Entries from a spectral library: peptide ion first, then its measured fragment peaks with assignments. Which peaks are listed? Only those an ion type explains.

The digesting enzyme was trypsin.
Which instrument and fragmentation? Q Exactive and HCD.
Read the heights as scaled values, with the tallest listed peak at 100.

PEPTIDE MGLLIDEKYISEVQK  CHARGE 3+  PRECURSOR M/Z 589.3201
129.102 100 y1-H2O
130.086 26 y1-NH3
136.076 47 Imm-Y
147.113 37 y1
161.074 10 a2
189.069 60 b2
257.161 19 y2-H2O
258.145 47 y2-NH3
275.171 23 y2
284.196 37 int(GLL)
302.153 50 b3
316.150 9 int(SEV)
342.202 12 int(LID)
358.160 8 int(IDE)
374.239 19 y3
503.284 8 y4
536.234 6 int(DEKY)
553.299 8 y9-H2O(2+)
562.303 7 y9(2+)
619.817 12 y10(2+)
620.318 13 y10(2+) iso1
676.356 12 y11(2+)
676.860 12 y11(2+) iso1
703.398 25 y6
732.900 16 y12(2+)
817.955 16 y14(2+)
866.461 40 y7
994.554 10 y8
1123.594 7 y9
1238.627 21 y10
1351.700 6 y11
Est. probability: 99%